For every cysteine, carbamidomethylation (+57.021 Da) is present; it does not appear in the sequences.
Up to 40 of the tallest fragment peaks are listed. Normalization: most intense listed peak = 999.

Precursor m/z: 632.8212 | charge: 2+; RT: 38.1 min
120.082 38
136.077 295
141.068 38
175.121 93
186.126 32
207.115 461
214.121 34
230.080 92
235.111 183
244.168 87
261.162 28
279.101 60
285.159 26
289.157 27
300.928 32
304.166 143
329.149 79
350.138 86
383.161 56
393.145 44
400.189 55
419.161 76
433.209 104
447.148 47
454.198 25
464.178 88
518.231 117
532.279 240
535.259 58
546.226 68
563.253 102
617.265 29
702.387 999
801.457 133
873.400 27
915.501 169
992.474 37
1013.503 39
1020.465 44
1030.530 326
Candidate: AYDNVAVVEER
Confidence: 99%
Close rivals: none in contention
Modified residues: none
Molecular formula: C54H85N15O20
Calculated monoisotopic mass: 1263.6095 Da
Protein match: CTP synthase (pyrG, A0AAW9JQY5)
Protein positions: 449-459
Organism: Carnobacterium maltaromaticum
Neutral mass: 1263.628 Da
Residues the ladder does not order: A1-Y2, A6-V7
Peak labels:
120.082 38 ?
136.077 295 imm Y
141.068 38 ?
175.121 93 y1+
186.126 32 int. NV-CO
207.115 461 a2+
214.121 34 int. NV
230.080 92 int. DN
235.111 183 b2+
244.168 87 ?
261.162 28 ?
279.101 60 int. YD
285.159 26 int. NVA
289.157 27 ?
300.928 32 ?
304.166 143 y2+
329.149 79 int. DNV
350.138 86 b3+
383.161 56 ?
393.145 44 int. YDN
400.189 55 int. DNVA
419.161 76 ?
433.209 104 y3+
447.148 47 ?
454.198 25 ?
464.178 88 b4+
518.231 117 ?
532.279 240 y4+
535.259 58 a5+
546.226 68 b5-NH3+
563.253 102 b5+
617.265 29 b6-NH3+
702.387 999 y6+
801.457 133 y7+
873.400 27 ?
915.501 169 y8+
992.474 37 ?
1013.503 39 y9-NH3+
1020.465 44 ?
1030.530 326 y9+

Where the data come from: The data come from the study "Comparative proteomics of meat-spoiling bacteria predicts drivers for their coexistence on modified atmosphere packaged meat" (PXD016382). Conditions of this sample: material: bacterial cells; medium: meat simulation medium; time: exponential growth phase. The peptides result from digestion with trypsin. The peptide ions were fragmented by HCD; the mass spectrometer was Q Exactive HF-X.